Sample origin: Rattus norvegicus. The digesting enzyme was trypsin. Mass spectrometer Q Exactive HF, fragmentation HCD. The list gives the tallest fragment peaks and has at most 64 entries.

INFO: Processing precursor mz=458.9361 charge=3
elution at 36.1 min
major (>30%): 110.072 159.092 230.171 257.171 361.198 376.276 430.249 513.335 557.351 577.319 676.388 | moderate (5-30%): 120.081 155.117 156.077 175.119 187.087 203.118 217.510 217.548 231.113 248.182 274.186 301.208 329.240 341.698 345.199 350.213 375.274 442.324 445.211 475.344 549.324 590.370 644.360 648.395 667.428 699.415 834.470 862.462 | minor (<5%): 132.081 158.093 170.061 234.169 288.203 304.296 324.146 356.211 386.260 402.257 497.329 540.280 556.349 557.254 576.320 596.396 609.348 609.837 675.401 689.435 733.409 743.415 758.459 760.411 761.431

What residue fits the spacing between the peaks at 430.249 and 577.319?
The interval measures 147.070 and matches phenylalanine (F), residue mass 147.068.

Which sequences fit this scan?
  (tmt)-AEFVWHK(tmt) (confident)

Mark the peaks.
110.072 [imm H], 120.081 [imm F], 159.092 [imm W], 230.171 [whole tag], 257.171 [y2++], 301.208 [b1], 324.146 [int(WH)], 341.698 [y3-NH3++], 350.213 [y3++], 376.276 [y1], 402.257 [a2], 430.249 [b2], 513.335 [y2], 549.324 [a3], 577.319 [b3], 648.395 [a4], 676.388 [b4], 699.415 [y3], 834.470 [a5], 862.462 [b5]

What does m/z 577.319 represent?
Ion b3 is the peak at m/z 577.319: the first 3 residues (AEF), charge 1+.